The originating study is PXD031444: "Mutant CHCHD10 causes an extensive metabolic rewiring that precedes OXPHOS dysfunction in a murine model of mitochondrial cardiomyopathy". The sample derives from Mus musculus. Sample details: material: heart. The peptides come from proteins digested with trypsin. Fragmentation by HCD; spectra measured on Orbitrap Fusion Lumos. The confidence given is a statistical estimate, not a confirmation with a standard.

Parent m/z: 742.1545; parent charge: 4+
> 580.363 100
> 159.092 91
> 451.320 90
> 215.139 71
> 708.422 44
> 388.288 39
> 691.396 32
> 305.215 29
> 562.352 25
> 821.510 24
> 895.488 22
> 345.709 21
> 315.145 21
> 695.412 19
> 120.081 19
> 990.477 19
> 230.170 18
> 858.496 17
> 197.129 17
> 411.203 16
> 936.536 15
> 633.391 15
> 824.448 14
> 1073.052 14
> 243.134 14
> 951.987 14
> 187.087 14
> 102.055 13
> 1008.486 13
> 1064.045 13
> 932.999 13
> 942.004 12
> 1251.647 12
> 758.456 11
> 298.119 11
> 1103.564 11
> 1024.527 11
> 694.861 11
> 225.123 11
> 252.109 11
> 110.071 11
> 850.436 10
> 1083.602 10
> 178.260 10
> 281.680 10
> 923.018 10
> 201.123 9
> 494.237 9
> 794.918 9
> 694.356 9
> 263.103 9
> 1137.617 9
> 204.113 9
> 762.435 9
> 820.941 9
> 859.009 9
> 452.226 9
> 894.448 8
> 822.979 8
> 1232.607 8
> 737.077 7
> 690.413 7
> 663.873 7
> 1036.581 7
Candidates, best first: {"ELWQSIHNLEAEK(+304.21)FDLQEK(+304.21)": "99%"}
Precursor error: +1.6 ppm; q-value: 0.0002
Labelled peaks: 102.055 a1; 110.071 immonium H; 120.081 immonium F; 159.092 immonium W; 201.123 internal SI; 215.139 a2; 225.123 b2-H2O; 243.134 b2; 252.109 internal HN; 263.103 internal FD; 281.680 y2-H2O²⁺; 305.215 whole tag; 315.145 internal WQ; 345.709 y3-H2O²⁺; 411.203 b3-H2O; 451.320 y1; 452.226 internal SIHN; 494.237 internal HNLE; 562.352 y2-H2O; 580.363 y2; 633.391 internal AEK(+304.21); 690.413 y3-H2O; 691.396 y12³⁺; 708.422 y3; 737.077 y13³⁺; 758.456 y7²⁺; 762.435 internal EAEK(+304.21); 821.510 y4; 822.979 y8²⁺; 824.448 internal EK(+304.21)FD; 858.496 y9²⁺; 894.448 b7; 923.018 y10²⁺; 932.999 b13-H2O²⁺; 936.536 y5; 942.004 b13²⁺; 990.477 b8-H2O; 1008.486 b8; 1036.581 y12²⁺; 1064.045 b15-H2O²⁺; 1073.052 b15²⁺; 1083.602 y6; 1103.564 b9-H2O; 1232.607 b10-H2O